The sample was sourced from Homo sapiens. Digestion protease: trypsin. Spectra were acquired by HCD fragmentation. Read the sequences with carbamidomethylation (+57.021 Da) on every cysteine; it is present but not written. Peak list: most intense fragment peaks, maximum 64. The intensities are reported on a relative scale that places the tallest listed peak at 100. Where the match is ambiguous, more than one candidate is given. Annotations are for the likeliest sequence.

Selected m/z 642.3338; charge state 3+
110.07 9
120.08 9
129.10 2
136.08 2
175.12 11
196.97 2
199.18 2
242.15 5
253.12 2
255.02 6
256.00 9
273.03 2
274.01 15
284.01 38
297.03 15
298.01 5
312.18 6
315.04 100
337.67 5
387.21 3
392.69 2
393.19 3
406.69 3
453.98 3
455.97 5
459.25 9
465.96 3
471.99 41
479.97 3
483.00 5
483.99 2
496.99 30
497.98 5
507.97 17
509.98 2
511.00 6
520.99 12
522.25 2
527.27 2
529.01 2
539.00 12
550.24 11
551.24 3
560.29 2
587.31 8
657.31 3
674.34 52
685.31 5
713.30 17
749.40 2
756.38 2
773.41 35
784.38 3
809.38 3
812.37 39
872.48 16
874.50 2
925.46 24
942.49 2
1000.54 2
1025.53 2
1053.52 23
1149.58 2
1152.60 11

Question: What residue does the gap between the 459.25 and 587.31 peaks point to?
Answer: Subtraction gives 128.06, which matches the residue mass of glutamine (Q) (128.06).

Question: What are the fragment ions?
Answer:
175.12	y1 +R
312.18	y2 +H
459.25	y3 +F
587.31	y4 +Q
674.34	y5 +S
337.67	y5^2+
773.41	y6 +V
387.21	y6^2+
872.48	y7 +V
1000.54	y8 +Q
550.24	b5
713.30	b6 +Y
812.37	b7 +V
406.69	b7^2+
925.46	b8 +L
1053.52	b9 +Q
527.27	b9^2+
1152.60	b10 +V
657.31	y5-17
756.38	y6-17
522.25	a5
685.31	a6
784.38	a7
1025.53	a9
242.15	internal LQ
110.07	immonium H
120.08	immonium F
136.08	immonium Y

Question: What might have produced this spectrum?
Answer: (-17.03)-QPGFHYVLQVVSQFHR
Conf.: high
Alternatives: none

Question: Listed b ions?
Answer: b5, b6, b7, b8, b9 and b10.

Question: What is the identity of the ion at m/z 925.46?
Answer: It is b8 at m/z 925.46: the first 8 residues (QPGFHYVL), charge 1+.

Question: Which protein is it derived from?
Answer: GPI-N-acetylgalactosamine transferase PGAP4 (PGAP4, Q9BRR3), residues 112 to 127.